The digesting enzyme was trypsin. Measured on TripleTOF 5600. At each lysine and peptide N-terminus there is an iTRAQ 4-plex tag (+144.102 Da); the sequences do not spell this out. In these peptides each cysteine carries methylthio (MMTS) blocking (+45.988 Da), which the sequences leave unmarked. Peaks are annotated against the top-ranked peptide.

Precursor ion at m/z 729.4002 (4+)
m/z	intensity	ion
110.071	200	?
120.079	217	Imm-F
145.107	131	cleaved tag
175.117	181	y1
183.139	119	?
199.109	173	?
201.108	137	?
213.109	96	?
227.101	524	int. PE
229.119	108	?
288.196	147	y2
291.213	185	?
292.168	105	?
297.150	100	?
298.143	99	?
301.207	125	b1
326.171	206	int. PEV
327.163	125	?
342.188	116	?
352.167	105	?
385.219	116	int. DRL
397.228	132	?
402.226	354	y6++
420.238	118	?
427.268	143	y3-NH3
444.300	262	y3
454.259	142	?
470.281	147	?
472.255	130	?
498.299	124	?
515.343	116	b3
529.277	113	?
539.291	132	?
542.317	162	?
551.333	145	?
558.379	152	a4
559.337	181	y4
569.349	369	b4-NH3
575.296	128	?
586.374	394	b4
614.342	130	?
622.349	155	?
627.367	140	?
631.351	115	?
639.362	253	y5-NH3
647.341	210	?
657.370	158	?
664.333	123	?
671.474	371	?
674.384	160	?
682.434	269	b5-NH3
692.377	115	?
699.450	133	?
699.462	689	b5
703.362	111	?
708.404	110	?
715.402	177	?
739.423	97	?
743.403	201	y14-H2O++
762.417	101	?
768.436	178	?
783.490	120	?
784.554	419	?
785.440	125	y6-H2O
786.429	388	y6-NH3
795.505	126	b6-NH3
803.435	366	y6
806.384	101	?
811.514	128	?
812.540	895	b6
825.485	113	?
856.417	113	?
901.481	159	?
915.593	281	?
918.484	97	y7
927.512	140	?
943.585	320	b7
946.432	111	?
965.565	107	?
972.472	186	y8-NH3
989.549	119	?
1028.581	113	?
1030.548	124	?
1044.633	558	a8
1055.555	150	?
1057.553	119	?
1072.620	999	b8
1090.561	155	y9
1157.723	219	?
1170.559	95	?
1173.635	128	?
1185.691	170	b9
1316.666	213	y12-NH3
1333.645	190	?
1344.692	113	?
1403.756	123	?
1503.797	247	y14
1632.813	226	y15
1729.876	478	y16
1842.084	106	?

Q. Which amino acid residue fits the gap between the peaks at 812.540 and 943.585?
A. The gap is 131.045, which matches methionine (M), residue mass 131.040.

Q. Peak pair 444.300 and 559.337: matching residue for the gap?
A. Measured gap 115.037 versus residue mass 115.027: a match to aspartate (D).

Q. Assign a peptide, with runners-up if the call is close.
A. RLTALLMELPEVAGSVTADFPDRLR (high)

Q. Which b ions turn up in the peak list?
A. b1, b3, b4, b5, b6, b7, b8 and b9.

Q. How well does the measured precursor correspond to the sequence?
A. The theoretical m/z is 729.4040, which gives an error of -5.2 ppm.

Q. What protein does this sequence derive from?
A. Glutathione S-transferase family protein (DN052_06750, A0A2W1K7I5), residues 180 to 204.

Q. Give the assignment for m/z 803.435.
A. m/z 803.435 is y6: the last 6 residues (FPDRLR), charge 1+.